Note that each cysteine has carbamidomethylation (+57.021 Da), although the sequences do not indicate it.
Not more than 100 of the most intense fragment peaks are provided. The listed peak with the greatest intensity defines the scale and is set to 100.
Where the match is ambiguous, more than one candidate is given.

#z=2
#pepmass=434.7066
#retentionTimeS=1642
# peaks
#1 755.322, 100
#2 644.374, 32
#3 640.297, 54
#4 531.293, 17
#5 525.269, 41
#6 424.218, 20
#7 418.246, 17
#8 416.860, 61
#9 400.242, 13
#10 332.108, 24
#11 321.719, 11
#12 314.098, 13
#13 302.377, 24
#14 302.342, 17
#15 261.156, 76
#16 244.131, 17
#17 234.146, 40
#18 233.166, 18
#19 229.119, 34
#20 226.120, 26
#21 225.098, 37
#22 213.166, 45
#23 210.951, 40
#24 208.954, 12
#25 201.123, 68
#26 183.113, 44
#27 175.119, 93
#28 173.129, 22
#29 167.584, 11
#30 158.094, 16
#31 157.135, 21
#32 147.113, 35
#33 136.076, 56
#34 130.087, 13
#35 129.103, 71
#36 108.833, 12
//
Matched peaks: 129.10 y1-H2O, 130.09 y1-NH3, 136.08 immonium Y, 147.11 y1, 201.12 a2, 229.12 b2, 244.13 y2-NH3, 261.16 y2, 314.10 int(DDT-H2O), 332.11 int(DDT), 424.22 y3, 525.27 y4, 640.30 y5, 755.32 y6
Proposed sequence: LDDTYNK
Assignment confidence: 99%
Modified residues: none
Calculated monoisotopic mass: 867.3974 Da
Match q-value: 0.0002
Protein match: Probable proline--tRNA ligase, mitochondrial (AIM10, P39965)
Precursor neutral mass: 867.399 Da

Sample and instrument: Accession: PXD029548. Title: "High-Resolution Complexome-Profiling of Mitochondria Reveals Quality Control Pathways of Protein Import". The sample was obtained from Saccharomyces cerevisiae. Experimental condition: material: isolated mitochondria; extract: digitonin-solubilised protein complexes, blue native gel slice; fraction: gel slice 113. Proteins were subjected to digestion with trypsin. Mass spectrometer: Orbitrap Exploris 480.